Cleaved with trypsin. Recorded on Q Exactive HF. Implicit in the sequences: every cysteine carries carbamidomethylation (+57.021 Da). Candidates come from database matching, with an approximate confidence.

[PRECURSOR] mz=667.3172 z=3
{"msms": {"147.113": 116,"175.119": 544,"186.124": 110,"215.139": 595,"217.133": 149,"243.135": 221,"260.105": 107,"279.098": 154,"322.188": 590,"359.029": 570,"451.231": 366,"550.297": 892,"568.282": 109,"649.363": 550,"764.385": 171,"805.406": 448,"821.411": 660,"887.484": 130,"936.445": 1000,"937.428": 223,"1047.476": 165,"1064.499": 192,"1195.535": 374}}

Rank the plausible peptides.
LEGKDYVMQDGDVVEFR - 99%

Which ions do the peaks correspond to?
175.12: y1
186.12: int(GK)
215.14: a2
243.14: b2
260.11: int(MQ)
279.10: int(DY)
322.19: y2
451.23: y3
550.30: y4
649.36: y5
764.39: y6
805.41: b7
821.41: y7
936.45: b8
1047.48: b9-NH3
1064.50: b9
1195.54: y10

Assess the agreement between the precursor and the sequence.
The error is -3.0 ppm relative to the theoretical m/z of 667.3192.

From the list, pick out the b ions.
b2, b7, b8 and b9.

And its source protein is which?
Ribosome-binding ATPase YchF (ychF, A0A147ETC6, Microbacterium testaceum), residues 338 to 354 (shared; other genes: 1).

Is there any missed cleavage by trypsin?
The count is 1, after K4.